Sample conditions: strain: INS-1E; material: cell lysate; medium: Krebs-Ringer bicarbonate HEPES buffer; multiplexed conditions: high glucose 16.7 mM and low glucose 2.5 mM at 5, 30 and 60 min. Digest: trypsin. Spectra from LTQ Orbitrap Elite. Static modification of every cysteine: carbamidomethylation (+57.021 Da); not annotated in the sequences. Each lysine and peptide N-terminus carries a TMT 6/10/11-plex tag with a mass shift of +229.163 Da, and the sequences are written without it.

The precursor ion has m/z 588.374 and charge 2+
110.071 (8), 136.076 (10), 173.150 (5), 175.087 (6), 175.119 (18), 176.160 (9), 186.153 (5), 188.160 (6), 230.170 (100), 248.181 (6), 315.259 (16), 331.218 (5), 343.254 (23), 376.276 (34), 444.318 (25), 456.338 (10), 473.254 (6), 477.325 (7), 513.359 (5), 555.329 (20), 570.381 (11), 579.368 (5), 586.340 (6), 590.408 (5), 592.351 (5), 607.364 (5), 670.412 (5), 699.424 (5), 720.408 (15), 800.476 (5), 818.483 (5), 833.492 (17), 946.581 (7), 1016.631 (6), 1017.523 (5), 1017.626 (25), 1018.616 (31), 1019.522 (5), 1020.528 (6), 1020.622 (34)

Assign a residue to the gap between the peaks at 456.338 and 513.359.
The match is glycine (G): gap 57.021, residue mass 57.021.

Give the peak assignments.
y1 +K (376.28) | y3 +SE (592.35) | y5 +GA (720.41) | y6 +L (833.49) | b1 +L (343.25) | b2 +L (456.34) | b3 +G (513.36) | b6 +ASE (800.48) | a1 (315.26) | prec-H2O++ (579.37) | cleaved tag (230.17)

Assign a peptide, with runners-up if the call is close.
LLGASEK, very likely, 95%

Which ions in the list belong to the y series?
y1, y3, y5 and y6.

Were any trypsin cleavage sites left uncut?
It has none.